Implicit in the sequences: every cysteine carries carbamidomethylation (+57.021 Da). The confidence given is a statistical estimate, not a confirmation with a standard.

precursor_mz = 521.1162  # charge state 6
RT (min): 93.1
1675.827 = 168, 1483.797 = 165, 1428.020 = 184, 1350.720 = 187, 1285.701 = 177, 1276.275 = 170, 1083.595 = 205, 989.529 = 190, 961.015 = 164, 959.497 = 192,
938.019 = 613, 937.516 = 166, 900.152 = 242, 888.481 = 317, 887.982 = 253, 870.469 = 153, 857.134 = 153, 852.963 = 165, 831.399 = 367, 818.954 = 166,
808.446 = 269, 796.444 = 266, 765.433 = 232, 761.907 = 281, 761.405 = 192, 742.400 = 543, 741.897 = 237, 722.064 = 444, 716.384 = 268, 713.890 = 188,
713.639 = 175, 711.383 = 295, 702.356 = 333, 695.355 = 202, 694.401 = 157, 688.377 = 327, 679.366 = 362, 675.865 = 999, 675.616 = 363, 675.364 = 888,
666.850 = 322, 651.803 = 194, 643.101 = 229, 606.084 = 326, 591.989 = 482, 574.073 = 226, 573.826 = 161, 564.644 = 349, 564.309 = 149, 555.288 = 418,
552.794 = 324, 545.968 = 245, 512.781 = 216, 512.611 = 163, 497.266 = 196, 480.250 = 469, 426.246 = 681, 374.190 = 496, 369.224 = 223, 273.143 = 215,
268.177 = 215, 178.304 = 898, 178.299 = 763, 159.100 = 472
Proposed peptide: HLTGEFEKKYVATLGVEVHPLVFHTNR
Estimated probability: 99%
PTMs: none
Formula: C144H221N39O39
Precursor error: +0.8 ppm
Explained intensity: 46%
Bond coverage: 17 of 26
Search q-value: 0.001
Species: Homo sapiens
Neutral mass: 3120.654 Da
Residues the ladder does not order: H1-L2, Y10-V11, A12-T13, L14-G15, E17-V18, H19-P20, L21-H24
Ions assigned: [(159.100, "z_1"), (273.143, "z_2"), (374.190, "z_3"), (870.469, "z_7"), (552.794, "z_9++"), (666.850, "z_11++"), (716.384, "z_12++"), (591.989, "z_16+++"), (679.366, "z_18+++"), (722.064, "z_19+++"), (268.177, "c_2"), (369.224, "c_3"), (426.246, "c_4"), (555.288, "c_5"), (702.356, "c_6"), (831.399, "c_7"), (959.497, "c_8"), (480.250, "c_8++"), (675.364, "c_11++"), (761.405, "c_13++"), (564.644, "c_15+++"), (675.865, "c_11++ isotope"), (761.907, "c_13++ isotope")]

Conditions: The sample comes from Homo sapiens. Conditions of this sample: strain: U2OS; material: cells; genotype: HPF1 knockout; treatment: hydrogen peroxide; dose: 2 mM; time: 10 min; extract: whole cell lysate, mono-ADP-ribose peptide enrichment. Digestion of the proteins employed trypsin. MS instrument: Orbitrap Fusion Lumos | fragmentation: ETD.